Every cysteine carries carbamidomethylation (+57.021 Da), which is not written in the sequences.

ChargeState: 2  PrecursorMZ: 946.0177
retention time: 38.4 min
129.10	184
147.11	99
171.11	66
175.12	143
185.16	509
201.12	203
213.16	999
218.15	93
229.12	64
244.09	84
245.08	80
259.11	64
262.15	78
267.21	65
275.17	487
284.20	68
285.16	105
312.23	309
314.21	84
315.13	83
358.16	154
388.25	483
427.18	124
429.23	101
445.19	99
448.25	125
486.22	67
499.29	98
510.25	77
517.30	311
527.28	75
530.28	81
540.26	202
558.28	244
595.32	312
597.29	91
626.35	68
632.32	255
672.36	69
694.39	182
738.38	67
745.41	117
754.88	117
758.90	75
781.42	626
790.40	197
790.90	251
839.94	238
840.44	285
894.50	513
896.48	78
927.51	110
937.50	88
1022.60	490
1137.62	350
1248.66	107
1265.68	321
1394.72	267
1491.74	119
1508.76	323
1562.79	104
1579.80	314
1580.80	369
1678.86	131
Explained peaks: y1 +R (175.12), y2 +S (262.15), y4 +SV (448.25), y5 +F (595.32), y6 +V (694.39), y7 +S (781.42), y8 +L (894.50), y9 +K (1022.60), y10 +D (1137.62), y11 +Q (1265.68), y12 +E (1394.72), y13 +N (1508.76), y13^2 (754.88), y14 +A (1579.80), y14^2 (790.40), y15 +V (1678.86), y15^2 (839.94), y16^2 +L (896.48), b2 +VL (213.16), b3 +V (312.23), b6 +ANE (626.35), y11-17 (1248.66), y13-17 (1491.74), y14-17 (1562.79), a2 (185.16), precursor-17^2 (937.50), internal-VA (171.11), internal-LS (201.12), internal-NE (244.09), internal-LVA (284.20), internal-VAN (285.16), internal-ANE (315.13), y14^2 M+1 (790.90), y15^2 M+1 (840.44), y14 M+1 (1580.80)
Putative IDs:
- VLVANEQDKLSVFSVSR (confidence 99%)
PTMs: none
Elemental formula: C83H139N23O27
Theoretical neutral mass: 1890.0211 Da
Bond coverage: 15 of 16
Observed mass: 1890.021 Da
Residues the ladder does not order: S14-V15

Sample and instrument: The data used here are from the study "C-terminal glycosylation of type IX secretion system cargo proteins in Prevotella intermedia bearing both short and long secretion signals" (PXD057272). The sample was sourced from Prevotella intermedia ATCC 25611 = DSM 20706. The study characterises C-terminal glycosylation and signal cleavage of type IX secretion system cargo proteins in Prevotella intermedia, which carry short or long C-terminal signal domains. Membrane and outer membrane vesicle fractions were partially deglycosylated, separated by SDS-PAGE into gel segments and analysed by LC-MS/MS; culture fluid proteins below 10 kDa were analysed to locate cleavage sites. The sample: strain: ATCC 25611; medium: brain-heart infusion and tryptic soy broth with hemin, vitamin K and cysteine; time: 24 h growth. Digestion was done with trypsin. Data were collected on Orbitrap Fusion Lumos.